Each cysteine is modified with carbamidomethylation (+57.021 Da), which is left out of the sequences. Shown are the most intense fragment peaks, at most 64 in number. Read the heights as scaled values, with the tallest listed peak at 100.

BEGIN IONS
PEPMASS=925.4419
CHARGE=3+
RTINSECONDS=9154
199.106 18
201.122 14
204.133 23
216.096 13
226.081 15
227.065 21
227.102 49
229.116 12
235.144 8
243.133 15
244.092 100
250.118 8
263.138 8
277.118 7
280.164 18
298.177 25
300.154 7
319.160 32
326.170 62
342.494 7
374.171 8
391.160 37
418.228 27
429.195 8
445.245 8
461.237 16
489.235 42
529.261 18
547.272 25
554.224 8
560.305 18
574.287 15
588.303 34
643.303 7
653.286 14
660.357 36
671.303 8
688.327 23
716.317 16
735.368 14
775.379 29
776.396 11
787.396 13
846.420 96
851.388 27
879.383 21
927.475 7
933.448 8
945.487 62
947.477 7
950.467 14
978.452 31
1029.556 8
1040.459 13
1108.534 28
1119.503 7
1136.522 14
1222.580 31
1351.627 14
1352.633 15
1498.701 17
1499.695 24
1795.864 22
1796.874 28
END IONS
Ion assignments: int(PT) at 199.106 | int(TV) at 201.122 | y2 at 204.133 | a2 at 216.096 | b2-H2O at 226.081 | b2-NH3 at 227.065 | int(PE) at 227.102 | int(EV) at 229.116 | int(VY-CO) at 235.144 | int(IE) at 243.133 | b2 at 244.092 | int(VY) at 263.138 | int(FE) at 277.118 | int(VPT-H2O) at 280.164 | int(VPT) at 298.177 | int(ADI) at 300.154 | y3 at 319.160 | int(PEV) at 326.170 | int(FPE) at 374.171 | b3 at 391.160 | y4 at 418.228 | int(ADIE) at 429.195 | int(PTVF) at 445.245 | int(YVPT) at 461.237 | int(PEVY) at 489.235 | y5-H2O at 529.261 | y5 at 547.272 | int(FENY) at 554.224 | int(PTVFE) at 574.287 | int(PEVYV) at 588.303 | y6 at 660.357 | a6 at 688.327 | b6 at 716.317 | y7 at 775.379 | y8 at 846.420 | a7 at 851.388 | b7 at 879.383 | y9-H2O at 927.475 | y9 at 945.487 | b8 at 978.452 | y10 at 1108.534 | y11 at 1222.580 | y12 at 1351.627 | y12 13C at 1352.633 | y13 at 1498.701 | y13 13C at 1499.695 | y16 at 1795.864 | y16 13C at 1796.874
Best hit: DQFPEVYVPTVFENYVADIEVDGK via the M+1 peak
Est. probability: 0.85
Also possible: none
Modified residues: none
Monoisotopic mass: 2772.3170 Da
Backbone bonds with an ion: 17 of 23
Observed mass: 2773.304 Da (M+1 peak)

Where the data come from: Origin (species): Mytilus edulis. Sample details: material: digestive gland mitochondria; extract: phosphoprotein enrichment; treatment: hypoxia-reoxygenation (10 min anoxia, 15 min reoxygenation). The protease here was trypsin. Measured on Q Exactive.